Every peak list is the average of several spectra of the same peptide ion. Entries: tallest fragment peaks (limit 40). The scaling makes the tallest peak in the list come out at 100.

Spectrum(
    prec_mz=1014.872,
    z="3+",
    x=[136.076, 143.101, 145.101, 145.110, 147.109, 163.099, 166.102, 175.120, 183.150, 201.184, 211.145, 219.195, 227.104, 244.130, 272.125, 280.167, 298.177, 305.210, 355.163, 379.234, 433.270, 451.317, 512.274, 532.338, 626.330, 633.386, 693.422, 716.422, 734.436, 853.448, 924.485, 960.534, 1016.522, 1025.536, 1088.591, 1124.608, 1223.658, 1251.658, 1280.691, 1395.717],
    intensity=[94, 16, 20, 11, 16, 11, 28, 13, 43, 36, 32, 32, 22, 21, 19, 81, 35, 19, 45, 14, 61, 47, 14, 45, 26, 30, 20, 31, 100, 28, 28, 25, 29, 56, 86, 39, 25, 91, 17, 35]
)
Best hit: [+304.2054]-QVTTPEQYPLSVN[+0.9840]GVVTAC[+57.0215]NQK[+304.2054] (confidence 99%)
Formula: C118[13C]14H216N34[15N]2O43S | Monoisotopic mass: 3041.5953 Da | Intensity explained: 81% | Cleavages seen: 16 of 21 | Species: Escherichia coli | Order taken from the database: P5-E6, P9-V12, N20-Q21
Peak assignments:
imm(Y): 136.076
internal PL-CO: 183.150
internal PL: 211.145
internal PE: 227.104
internal VN[+0.9840]G: 272.125
internal PLS-H2O: 280.167
internal PLS: 298.177
whole tag: 305.210
internal PEQ: 355.163
b(1): 433.270
y(1): 451.317
internal PLSVN[+0.9840]: 512.274
b(2): 532.338
b(3): 633.386
y(3): 693.422
b(4)-H2O: 716.422
b(4): 734.436
y(4): 853.448
y(5): 924.485
b(6): 960.534
y(6): 1025.536
b(7): 1088.591
y(7): 1124.608
y(8): 1223.658
b(8): 1251.658
y(9): 1280.691
y(10): 1395.717

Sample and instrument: The specimen is from Escherichia coli. Spectra were acquired by HCD fragmentation.